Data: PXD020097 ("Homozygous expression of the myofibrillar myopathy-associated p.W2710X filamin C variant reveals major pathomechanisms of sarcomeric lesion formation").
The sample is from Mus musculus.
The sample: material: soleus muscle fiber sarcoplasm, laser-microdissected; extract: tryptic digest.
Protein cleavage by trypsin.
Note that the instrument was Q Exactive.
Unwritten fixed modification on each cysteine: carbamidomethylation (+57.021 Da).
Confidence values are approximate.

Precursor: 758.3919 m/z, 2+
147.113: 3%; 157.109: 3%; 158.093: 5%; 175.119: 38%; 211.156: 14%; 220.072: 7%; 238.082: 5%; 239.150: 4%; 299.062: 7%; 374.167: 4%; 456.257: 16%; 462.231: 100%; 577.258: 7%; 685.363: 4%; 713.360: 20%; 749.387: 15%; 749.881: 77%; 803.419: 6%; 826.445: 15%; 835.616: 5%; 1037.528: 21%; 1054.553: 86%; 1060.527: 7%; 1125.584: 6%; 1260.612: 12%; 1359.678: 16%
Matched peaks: y1 (175.12), y4 (462.23), y5 (577.26), y9 (1060.53), y11 (1260.61), y12 (1359.68), b4 (456.26), b6 (713.36), b7 (826.45), b9 (1054.55), b10 (1125.58), y1-H2O (157.11), y1-NH3 (158.09), y3-NH3 (374.17), b2-NH3 (239.15), b9-NH3 (1037.53), a6 (685.36), parent-H2O²⁺ (749.39), parent-NH3²⁺ (749.88)
Proposed peptide: RVAEQELLDASER
Assignment confidence: 99%
Modified residues: none
Monoisotopic mass: 1514.7689 Da
Matched intensity: 91%
Bonds covered: 9 of 12
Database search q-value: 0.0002
Protein's organism: Mus musculus
Precursor neutral mass: 1514.769 Da
Stretches of unproven order: A3-E4, Q5-E6, S11-E12